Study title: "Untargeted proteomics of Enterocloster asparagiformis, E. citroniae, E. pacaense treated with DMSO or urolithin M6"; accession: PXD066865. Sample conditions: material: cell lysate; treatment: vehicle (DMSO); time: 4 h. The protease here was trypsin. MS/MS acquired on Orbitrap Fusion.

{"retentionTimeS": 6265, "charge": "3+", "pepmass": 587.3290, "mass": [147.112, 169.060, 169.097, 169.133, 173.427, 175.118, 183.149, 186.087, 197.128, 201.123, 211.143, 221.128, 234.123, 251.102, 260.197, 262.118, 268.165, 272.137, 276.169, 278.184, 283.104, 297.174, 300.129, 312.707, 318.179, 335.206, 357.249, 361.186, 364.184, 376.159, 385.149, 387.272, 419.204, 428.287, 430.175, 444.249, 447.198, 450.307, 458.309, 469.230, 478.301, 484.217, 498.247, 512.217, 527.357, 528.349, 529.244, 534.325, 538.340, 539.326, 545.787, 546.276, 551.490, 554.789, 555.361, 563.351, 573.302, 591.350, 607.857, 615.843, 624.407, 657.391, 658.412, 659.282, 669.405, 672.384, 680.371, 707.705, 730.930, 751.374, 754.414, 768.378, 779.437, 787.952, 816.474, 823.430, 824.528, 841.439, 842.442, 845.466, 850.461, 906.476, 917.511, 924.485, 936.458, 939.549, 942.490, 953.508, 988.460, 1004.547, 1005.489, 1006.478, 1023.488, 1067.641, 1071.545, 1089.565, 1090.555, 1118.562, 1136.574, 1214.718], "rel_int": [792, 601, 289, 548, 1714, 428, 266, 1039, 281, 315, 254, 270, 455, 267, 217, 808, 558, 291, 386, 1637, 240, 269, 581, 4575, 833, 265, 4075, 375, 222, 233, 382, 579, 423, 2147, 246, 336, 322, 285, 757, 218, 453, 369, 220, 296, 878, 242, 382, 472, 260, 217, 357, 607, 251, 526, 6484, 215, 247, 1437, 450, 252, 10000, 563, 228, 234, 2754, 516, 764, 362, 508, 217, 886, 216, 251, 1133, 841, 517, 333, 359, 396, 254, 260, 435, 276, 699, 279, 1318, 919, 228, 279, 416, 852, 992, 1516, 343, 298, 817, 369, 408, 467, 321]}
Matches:
* ANNFVFKDSLPVAPLK, probability 99%
Modified residues: none; Molecular formula: C83H130N20O22; Monoisotopic mass: 1758.9669 Da; Precursor error: -1.0 ppm; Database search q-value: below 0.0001; Protein: ribose-phosphate diphosphokinase (WMQ36_28245, A0ABV1DES3); Position in protein: 2-17; Protein's organism: Enterocloster hominis
Fragment ions: {"y1": 147.112, "b2-NH3": 169.060, "internal AP": 169.097, "internal PV-CO": 169.133, "internal LP-CO": 183.149, "b2": 186.087, "internal PV": 197.128, "internal SL": 201.123, "internal LP": 211.143, "internal NF-CO": 234.123, "y2": 260.197, "internal NF": 262.118, "internal PVA": 268.165, "a3": 272.137, "internal FK": 276.169, "b3-NH3": 283.104, "b3": 300.129, "y6²⁺": 312.707, "y3": 357.249, "internal NFV": 361.186, "internal NNF": 376.159, "a4": 419.204, "y4": 428.287, "b4-NH3": 430.175, "b4": 447.198, "internal PVAPL": 478.301, "y5": 527.357, "b5-NH3": 529.244, "y10²⁺": 534.325, "y11²⁺": 607.857, "y6": 624.407, "y12²⁺": 657.391, "y13²⁺": 730.930, "y14-NH3²⁺": 779.437, "y14²⁺": 787.952, "y8": 824.528, "b8": 936.458, "y9": 939.549, "b9": 1023.488, "y10": 1067.641, "b10-H2O": 1118.562, "b10": 1136.574, "y11": 1214.718}
Likely also present: KVSYLYSTFNPAVLR (3+, m/z 586.66): y1 175.118, y3 387.272, y4 458.309, y5 555.361, b5 591.350, y6 669.405, b6 754.414, y7 816.474, b7 841.439, b8 942.490, y9 1004.547, b9 1089.565